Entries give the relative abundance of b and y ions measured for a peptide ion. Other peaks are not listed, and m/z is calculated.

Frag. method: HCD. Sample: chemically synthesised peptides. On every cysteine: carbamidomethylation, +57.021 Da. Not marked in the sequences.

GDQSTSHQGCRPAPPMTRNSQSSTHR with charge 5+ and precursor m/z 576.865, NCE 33
[
• ion 156.593: 9 "y2++"
• ion 173.056: 64 "b2+"
• ion 175.119: 33 "y1+"
• ion 207.116: 9 "y3++"
• ion 294.148: 10 "y5++"
• ion 301.114: 23 "b3+"
• ion 312.178: 33 "y2+"
• ion 413.226: 32 "y3+"
• ion 500.244: 62 "y13+++"
• ion 500.258: 62 "y4+"
• ion 587.290: 81 "y5+"
• ion 607.752: 12 "b11++"
• ion 652.810: 28 "y11++"
• ion 680.659: 68 "y18+++"
• ion 691.797: 84 "b13++"
• ion 701.336: 100 "y12++"
• ion 722.657: 24 "b20+++"
• ion 723.345: 62 "y19+++"
• ion 749.863: 22 "y13++"
• ion 765.343: 20 "b21+++"
• ion 769.031: 27 "y20+++"
• ion 798.042: 30 "y21+++"
• ion 831.724: 13 "y22+++"
• ion 833.908: 23 "y15++"
]

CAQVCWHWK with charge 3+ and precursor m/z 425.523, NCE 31
[
• ion 147.113: 70 "y1+"
• ion 232.075: 42 "b2+"
• ion 235.629: 7 "y3++"
• ion 333.192: 100 "y2+"
• ion 360.134: 46 "b3+"
• ion 408.684: 65 "y5++"
• ion 458.218: 30 "y6++"
• ion 459.202: 12 "b4+"
• ion 470.251: 73 "y3+"
• ion 557.766: 12 "y8++"
• ion 656.330: 58 "y4+"
• ion 816.361: 70 "y5+"
• ion 915.429: 53 "y6+"
]

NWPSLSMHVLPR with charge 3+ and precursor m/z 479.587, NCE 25
[
• ion 175.119: 1 "y1+"
• ion 272.172: 4 "y2+"
• ion 301.130: 9 "b2+"
• ion 311.195: 1 "y5++"
• ion 385.256: 4 "y3+"
• ion 420.231: 3 "y7++"
• ion 476.773: 5 "y8++"
• ion 484.324: 4 "y4+"
• ion 520.289: 9 "y9++"
• ion 568.816: 100 "y10++"
• ion 621.383: 5 "y5+"
• ion 661.856: 1 "y11++"
• ion 839.456: 5 "y7+"
• ion 952.540: 2 "y8+"
• ion 1039.572: 2 "y9+"
]